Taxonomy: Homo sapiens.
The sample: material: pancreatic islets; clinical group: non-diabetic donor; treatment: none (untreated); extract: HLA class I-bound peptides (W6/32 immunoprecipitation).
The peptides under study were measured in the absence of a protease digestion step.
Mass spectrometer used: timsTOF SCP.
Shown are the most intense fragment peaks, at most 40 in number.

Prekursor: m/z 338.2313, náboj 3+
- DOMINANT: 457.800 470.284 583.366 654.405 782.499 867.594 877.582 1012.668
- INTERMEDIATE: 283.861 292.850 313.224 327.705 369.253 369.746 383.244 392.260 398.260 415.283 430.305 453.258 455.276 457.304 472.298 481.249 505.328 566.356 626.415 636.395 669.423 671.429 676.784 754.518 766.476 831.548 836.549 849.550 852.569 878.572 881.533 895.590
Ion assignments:
| m/z | ion |
|---|---|
| 313.224 | internal AKL |
| 327.705 | b6++ |
| 383.244 | b7-NH3++ |
| 398.260 | b3 |
| 430.305 | y4 |
| 455.276 | b4 |
| 470.284 | internal RQGK |
| 566.356 | b5-NH3 |
| 583.366 | b5 |
| 626.415 | a6 |
| 636.395 | b6-H2O |
| 654.405 | b6 |
| 754.518 | a7 |
| 782.499 | b7 |
| 867.594 | a8 |
| 877.582 | b8-H2O |
| 878.572 | b8-NH3 |
| 895.590 | b8 |
| 1012.668 | precursor |
Potential peptides:
1. IRQGKAKLV [firm, 99%]
PTMs: none; Calculated mass: 1011.6553 Da; Precursor mass error: +16.5 ppm; Share of listed intensity explained: 63%; Bond coverage: 6 of 8; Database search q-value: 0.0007; Source protein: Large ribosomal subunit protein eL30 (RPL30, P62888); Position in protein: 38-46; Stretches of unproven order: I1-Q3